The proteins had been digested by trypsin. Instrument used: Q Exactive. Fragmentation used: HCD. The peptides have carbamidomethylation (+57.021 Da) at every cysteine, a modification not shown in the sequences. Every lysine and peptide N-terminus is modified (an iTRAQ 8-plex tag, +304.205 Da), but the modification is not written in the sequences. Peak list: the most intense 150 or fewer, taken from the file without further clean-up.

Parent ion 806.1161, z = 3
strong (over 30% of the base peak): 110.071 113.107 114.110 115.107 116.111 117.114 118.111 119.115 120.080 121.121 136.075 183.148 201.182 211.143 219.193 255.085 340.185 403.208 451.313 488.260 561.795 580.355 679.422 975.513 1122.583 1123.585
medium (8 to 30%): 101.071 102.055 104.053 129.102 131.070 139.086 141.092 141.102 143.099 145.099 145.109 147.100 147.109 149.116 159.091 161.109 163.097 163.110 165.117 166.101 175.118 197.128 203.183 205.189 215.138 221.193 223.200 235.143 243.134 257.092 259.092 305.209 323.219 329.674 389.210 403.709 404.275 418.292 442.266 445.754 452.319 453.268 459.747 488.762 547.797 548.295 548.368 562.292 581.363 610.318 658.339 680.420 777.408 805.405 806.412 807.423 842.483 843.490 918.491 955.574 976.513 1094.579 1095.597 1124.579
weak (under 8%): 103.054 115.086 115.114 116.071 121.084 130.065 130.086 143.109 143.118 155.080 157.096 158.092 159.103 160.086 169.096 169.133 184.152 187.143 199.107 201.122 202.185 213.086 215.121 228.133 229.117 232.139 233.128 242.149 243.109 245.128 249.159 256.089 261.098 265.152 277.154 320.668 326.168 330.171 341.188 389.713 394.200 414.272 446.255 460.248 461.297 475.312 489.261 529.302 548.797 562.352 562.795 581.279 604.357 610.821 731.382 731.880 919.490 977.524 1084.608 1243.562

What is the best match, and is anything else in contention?
HSEFIGFPIELYVEK (99%)

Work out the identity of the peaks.
  114.11 reporter
  113.11 reporter
  115.11 reporter
  116.11 reporter
  117.11 reporter
  121.12 reporter
  119.12 reporter
  451.31 y1
  118.11 reporter
  1122.58 b7
  340.19 internal PIE
  488.26 b6^2
  136.08 imm. Y
  580.36 y2
  975.51 b6
  403.21 b4^2
  110.07 imm. H
  679.42 y3
  561.80 b7^2
  1123.59 b7+i
  305.21 intact tag
  842.48 y4
  442.27 b1
  329.67 b3^2
  488.76 b6^2+i
  658.34 b3
  918.49 b5
  976.51 b6+i
  1094.58 a7
  453.27 internal PIEL
  403.71 b4^2+i
  955.57 y5
  452.32 y1+i
  459.75 b5^2
  581.36 y2+i
  1124.58 b7+2i
  102.06 imm. E
  610.32 b8^2
  843.49 y4+i
  562.29 b7^2+i
  680.42 y3+i
  1084.61 y6
  919.49 b5+i
  341.19 internal PIE+i
  489.26 b6^2+2i
  731.88 b10^2+i
  562.35 y2-H2O
  394.20 b4-H2O^2
  610.82 b8^2+i
  562.80 b7^2+2i
  731.38 b10^2
  414.27 a1
  460.25 b5^2+i
  320.67 b3-H2O^2
  977.52 b6+2i
  529.30 b2
  115.11 reporter
  265.15 b2^2

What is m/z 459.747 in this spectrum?
mz=459.747; ion=b5^2; description=the first 5 residues (HSEFI), charge 2+

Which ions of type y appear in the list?
y1, y2, y3, y4, y5 and y6.

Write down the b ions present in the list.
b1, b2, b3, b4, b5, b6, b7, b8 and b10.